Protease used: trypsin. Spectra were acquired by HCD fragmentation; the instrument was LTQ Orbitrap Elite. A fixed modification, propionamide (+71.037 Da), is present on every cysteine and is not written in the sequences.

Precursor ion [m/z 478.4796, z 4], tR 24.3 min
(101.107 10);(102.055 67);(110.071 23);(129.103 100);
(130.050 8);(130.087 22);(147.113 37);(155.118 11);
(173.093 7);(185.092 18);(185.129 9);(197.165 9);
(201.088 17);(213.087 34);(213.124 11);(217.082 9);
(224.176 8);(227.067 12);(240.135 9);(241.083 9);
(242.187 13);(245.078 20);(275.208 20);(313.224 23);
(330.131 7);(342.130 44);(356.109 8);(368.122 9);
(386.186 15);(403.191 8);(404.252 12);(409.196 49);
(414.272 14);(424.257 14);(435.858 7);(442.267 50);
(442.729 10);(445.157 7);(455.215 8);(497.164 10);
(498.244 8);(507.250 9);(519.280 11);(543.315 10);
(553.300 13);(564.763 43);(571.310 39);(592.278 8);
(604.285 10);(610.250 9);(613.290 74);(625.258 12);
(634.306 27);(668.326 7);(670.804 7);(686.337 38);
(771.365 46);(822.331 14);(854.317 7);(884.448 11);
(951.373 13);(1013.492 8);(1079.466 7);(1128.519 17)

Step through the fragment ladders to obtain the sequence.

With a charge of 4+, the precursor at m/z 478.4796 amounts to 1909.889 Da as a neutral molecule.

y fragments, read from the C-terminus, starting with one water and one proton (19.018):
y1 147.113: +128.095 = K
y2 275.208: +128.095 = K
y3 404.252: +129.044 = E
y4 519.280: +115.028 = D
y5 634.306: +115.026 = D
y6 771.365: +137.059 = H
y7 884.448: +113.083 = L/I
y8 1013.492: +129.044 = E
y9 1128.519: +115.027 = D
From the last y ion to the intact peptide (MH+): 782.38 = an unread stretch

For the b series, read from the N-terminus and start from a proton (1.007):
b2 242.187: +241.180 = a gap consistent with K + L/I
b3 313.224: +71.037 = A
b4 442.267: +129.043 = E
b5 571.310: +129.043 = E
b6 686.337: +115.027 = D

From b 686.337, y 1128.519 and the neutral mass: 97.05 = P

Result: <241.180>AEEDPDELHDDEKK, incomplete where a mass is shown. Mass does not tell L from I, so L stands for either.

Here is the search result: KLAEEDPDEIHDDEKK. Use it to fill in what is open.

The gap of 241.180 is KL, calculated 241.179.
Calculated mass 1909.891 Da; observed 1909.889 Da.

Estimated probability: 0.99
Labelled peaks:
129.103 y(1)-H2O
613.290 y(10)++
102.055 imm E
442.267 b(4)
409.196 y(10)+++
771.365 y(6)
342.130 int(EDP)
564.763 y(9)++
571.310 b(5)
686.337 b(6)
147.113 y(1)
213.087 int(DP)
634.306 y(5)
110.071 imm H
313.224 b(3)
130.087 y(1)-NH3
275.208 y(2)
245.078 int(ED)
185.092 int(DP-CO)
1128.519 y(9)
201.088 int(AE)
386.186 y(6)++
424.257 b(4)-H2O
414.272 a(4)
553.300 b(5)-H2O
242.187 b(2)
227.067 int(ED-H2O)
404.252 y(3)
884.448 y(7)
519.280 y(4)
213.124 b(4)-NH3++
442.729 y(7)++
604.285 y(10)-H2O++
497.164 int(HDDE)
543.315 a(5)
101.107 a(1)
368.122 int(HDD)
507.250 y(8)++
217.082 int(ED-CO)
185.129 int(LA)
455.215 int(PDEI)
1013.492 y(8)
592.278 int(PDEIH)
498.244 y(8)-H2O++
224.176 b(2)-H2O
668.326 b(6)-H2O
173.093 int(AE-CO)
445.157 int(AEED)
330.131 int(AEE)
670.804 y(11)++